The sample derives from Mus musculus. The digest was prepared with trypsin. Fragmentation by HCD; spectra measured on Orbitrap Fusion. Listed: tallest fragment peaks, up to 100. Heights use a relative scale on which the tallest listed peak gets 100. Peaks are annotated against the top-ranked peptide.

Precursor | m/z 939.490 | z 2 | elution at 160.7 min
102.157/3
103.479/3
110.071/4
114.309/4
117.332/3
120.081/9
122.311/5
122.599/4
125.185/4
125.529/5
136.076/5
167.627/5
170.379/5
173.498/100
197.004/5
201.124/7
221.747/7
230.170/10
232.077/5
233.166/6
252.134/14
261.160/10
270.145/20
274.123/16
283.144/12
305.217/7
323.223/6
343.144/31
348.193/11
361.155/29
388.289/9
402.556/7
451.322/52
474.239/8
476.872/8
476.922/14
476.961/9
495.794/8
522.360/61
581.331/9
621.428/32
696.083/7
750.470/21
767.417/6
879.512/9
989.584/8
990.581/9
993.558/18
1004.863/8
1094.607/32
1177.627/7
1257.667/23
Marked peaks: 451.322 [y1 +K(+304.21)], 522.360 [y2 +A], 621.428 [y3 +V], 750.470 [y4 +E], 879.512 [y5 +E], 993.558 [y6 +N], 1094.607 [y7 +T], 1257.667 [y8 +Y], 274.123 [b2 +LC(+57.02)], 361.155 [b3 +S], 474.239 [b4 +L], 343.144 [b3-H2O], 201.124 [int(SL)], 233.166 [int(LF-CO)], 261.160 [int(LF)], 348.193 [int(SLF)], 120.081 [imm. F], 136.076 [imm. Y], 305.217 [intact tag]
Best hit: LC(+57.02)SLFYTNEEVAK(+304.21) (confidence 0.99)
Mods: carbamidomethylation on C2 and a TMTpro tag on K13
Molecular formula: C78[13C]7H133N17[15N]2O26S
Bond coverage: 11 of 12
Source protein: Matrin-3 (Matr3, Q8K310)
Residues: 804-816
Neutral mass: 1876.965 Da
Order not shown by the fragments: L1-C2